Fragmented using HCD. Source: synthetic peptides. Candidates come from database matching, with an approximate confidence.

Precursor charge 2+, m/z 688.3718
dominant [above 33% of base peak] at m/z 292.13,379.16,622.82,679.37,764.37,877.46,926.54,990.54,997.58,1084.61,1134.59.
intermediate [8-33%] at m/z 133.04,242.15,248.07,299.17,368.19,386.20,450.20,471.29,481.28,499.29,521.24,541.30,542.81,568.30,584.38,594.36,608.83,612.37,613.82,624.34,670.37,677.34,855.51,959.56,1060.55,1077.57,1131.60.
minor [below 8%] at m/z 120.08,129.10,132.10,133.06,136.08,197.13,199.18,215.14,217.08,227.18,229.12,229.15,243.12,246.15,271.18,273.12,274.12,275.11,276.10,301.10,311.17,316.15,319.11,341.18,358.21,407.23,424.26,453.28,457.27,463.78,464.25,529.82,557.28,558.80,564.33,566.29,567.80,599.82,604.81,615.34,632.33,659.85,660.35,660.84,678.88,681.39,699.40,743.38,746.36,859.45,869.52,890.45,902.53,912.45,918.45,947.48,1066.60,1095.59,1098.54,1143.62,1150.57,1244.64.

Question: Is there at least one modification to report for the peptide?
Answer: Yes. Present: carbamidomethylation on C13.

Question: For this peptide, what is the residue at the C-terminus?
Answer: L/I, leucine or isoleucine.

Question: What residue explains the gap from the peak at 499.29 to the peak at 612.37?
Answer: Gap of 113.08 observed, consistent with residue mass 113.08 for leucine or isoleucine (L/I).

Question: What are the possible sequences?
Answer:
* GALGSLLSRAASC[+57.0215]L | 99%

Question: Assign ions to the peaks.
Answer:
132.10 y1
133.04 immonium C(cam)
199.18 int LL-CO
227.18 int LL
242.15 b3
248.07 int SC[+57.0215]
271.18 a4
274.12 y2-H2O
292.13 y2
299.17 b4
301.10 int ASC[+57.0215]-H2O
319.11 int ASC[+57.0215]
358.21 a5
368.19 b5-H2O
379.16 y3
386.20 b5
450.20 y4
463.78 b10++
471.29 a6
481.28 b6-H2O
499.29 b6
521.24 y5
542.81 b12++
558.80 y11-H2O++
567.80 y11++
584.38 a7
594.36 b7-H2O
612.37 b7
613.82 b13-H2O++
615.34 y12-H2O++
622.82 b13++
624.34 y12++
677.34 y6
679.37 p-H2O++
681.39 b8-H2O
699.40 b8
746.36 y7-H2O
764.37 y7
855.51 b9
859.45 y8-H2O
877.46 y8
926.54 b10
990.54 y9
997.58 b11
1060.55 y10-NH3
1066.60 b12-H2O
1077.57 y10
1084.61 b12
1134.59 y11
1244.64 b13